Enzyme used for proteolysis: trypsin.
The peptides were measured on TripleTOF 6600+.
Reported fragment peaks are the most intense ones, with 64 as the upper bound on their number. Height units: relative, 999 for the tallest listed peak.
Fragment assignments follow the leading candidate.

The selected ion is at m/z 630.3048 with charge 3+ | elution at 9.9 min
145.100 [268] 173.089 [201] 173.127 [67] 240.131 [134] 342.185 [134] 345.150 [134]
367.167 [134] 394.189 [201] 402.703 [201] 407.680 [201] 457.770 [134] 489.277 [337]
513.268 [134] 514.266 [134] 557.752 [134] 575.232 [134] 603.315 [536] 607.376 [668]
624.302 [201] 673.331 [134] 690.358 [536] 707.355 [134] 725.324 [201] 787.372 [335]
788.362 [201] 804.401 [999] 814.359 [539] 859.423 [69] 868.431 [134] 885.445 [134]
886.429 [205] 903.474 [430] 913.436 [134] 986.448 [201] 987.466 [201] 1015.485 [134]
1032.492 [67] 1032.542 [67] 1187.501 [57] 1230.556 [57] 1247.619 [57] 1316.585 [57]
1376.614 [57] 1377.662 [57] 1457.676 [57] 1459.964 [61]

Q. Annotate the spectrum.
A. 489.277 y5, 603.315 y6 +N, 690.358 y7 +S, 804.401 y8 +N, 402.703 y8 2+, 903.474 y9 +V, 1032.492 y10 +E, 1247.619 y12 +TN, 624.302 y12 2+, 1376.614 y13 +E, 173.089 b2 +TA, 513.268 b6, 986.448 b10, 673.331 y7-NH3, 787.372 y8-NH3, 394.189 y8-NH3 2+, 885.445 y9-H2O, 886.429 y9-NH3, 1015.485 y10-NH3, 1230.556 y12-NH3, 145.100 a2

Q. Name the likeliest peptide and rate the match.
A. TAPAATETNEVNSNSGGIR
Chance of being right: 99%
Could also be: none